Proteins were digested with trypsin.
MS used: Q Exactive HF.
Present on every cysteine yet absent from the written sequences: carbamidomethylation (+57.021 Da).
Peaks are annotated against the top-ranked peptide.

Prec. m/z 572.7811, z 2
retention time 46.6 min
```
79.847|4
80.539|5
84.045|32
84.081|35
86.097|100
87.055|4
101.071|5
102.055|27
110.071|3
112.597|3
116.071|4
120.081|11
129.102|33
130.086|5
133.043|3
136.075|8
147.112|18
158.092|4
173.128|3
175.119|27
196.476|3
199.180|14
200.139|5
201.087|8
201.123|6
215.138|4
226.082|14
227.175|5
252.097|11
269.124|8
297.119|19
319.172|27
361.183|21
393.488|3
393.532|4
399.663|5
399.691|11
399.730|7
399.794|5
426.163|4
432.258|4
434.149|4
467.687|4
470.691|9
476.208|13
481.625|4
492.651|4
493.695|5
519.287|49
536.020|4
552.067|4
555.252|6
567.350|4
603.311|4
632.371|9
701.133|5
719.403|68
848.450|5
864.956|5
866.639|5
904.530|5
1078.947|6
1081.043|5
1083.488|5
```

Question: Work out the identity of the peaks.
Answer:
a1 84.045
L/I immonium 86.097
N immonium 87.055
Q immonium 101.071
E immonium 102.055
y1-NH3 158.092
internal SL-CO 173.128
y1 175.119
internal AE 201.087
internal SL 201.123
b2 226.082
a3 269.124
b3 297.119
y3 319.172
b4 426.163
y4 432.258
y5 519.287
y6 632.371
y7 719.403
y8 848.450

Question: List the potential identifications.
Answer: [Gln->pyro-Glu]-QNAESLSIGSR
How sure: 99%
Other candidates: none

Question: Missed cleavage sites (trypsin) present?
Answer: Zero missed sites.

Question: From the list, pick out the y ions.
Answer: y1, y3, y4, y5, y6, y7 and y8.

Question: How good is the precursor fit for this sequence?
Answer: m/z calculated: 572.7833. Resulting error: -3.8 ppm.

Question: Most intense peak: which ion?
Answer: m/z 86.097: L/I immonium, the immonium ion of leucine or isoleucine.